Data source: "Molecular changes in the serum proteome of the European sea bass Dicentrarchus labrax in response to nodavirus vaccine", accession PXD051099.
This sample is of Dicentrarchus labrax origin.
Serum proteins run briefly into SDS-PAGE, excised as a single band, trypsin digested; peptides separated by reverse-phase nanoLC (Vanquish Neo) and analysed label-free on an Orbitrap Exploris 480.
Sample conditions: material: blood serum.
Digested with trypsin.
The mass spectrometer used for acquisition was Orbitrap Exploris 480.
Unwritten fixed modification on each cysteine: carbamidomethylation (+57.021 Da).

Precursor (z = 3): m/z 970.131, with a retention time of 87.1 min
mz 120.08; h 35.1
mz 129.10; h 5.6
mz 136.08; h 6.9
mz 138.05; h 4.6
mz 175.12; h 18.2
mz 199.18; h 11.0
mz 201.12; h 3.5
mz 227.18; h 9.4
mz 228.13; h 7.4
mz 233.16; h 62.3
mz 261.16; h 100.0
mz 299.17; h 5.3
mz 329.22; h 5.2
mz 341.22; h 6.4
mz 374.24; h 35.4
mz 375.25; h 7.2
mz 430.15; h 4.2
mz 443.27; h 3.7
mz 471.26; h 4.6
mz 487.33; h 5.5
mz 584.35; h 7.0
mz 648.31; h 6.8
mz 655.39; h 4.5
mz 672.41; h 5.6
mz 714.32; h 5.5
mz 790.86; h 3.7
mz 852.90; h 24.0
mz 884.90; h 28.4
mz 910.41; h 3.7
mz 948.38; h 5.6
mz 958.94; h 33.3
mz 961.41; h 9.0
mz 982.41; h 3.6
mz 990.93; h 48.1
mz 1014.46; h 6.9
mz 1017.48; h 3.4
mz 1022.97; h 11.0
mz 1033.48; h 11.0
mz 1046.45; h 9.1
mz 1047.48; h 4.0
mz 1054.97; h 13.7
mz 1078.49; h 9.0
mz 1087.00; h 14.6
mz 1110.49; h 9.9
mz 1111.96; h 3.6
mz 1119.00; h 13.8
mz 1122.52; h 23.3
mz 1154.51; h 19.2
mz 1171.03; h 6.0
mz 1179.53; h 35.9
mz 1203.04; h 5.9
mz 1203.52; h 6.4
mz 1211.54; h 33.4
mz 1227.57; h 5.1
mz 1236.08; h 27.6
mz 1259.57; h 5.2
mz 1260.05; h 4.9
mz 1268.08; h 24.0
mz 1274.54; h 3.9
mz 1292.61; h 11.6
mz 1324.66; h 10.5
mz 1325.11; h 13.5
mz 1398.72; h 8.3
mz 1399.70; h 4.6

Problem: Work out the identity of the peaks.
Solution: 175.12 is y1 | 714.32 is y6 | 1033.48 is y9 | 790.86 is y13^2 | 884.90 is y15^2 | 990.93 is y17^2 | 1054.97 is y18^2 | 1119.00 is y19^2 | 1154.51 is y20^2 | 1211.54 is y21^2 | 1268.08 is y22^2 | 261.16 is b2 | 374.24 is b3 | 487.33 is b4 | 672.41 is b6 | 852.90 is y15-CH4SO^2 | 958.94 is y17-CH4SO^2 | 982.41 is y17-NH3^2 | 1022.97 is y18-CH4SO^2 | 1046.45 is y18-NH3^2 | 1110.49 is y19-NH3^2 | 1122.52 is y20-CH4SO^2 | 1179.53 is y21-CH4SO^2 | 1236.08 is y22-CH4SO^2 | 1259.57 is y22-NH3^2 | 584.35 is b5-NH3 | 655.39 is b6-NH3 | 233.16 is a2 | 199.18 is int LI-CO | 227.18 is int LI | 228.13 is int LN | 299.17 is int LNA | 341.22 is int ILN | 120.08 is imm(F) | 136.08 is imm(Y)

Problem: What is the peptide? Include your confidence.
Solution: FLILNAQQPDGMFREDGYVFSSAM[Oxidation]R (0.99)

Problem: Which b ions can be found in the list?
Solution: b2, b3, b4 and b6.

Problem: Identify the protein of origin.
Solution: Complement C3 (LOC127354389, A0A8C4HN87), residues 1090 to 1114.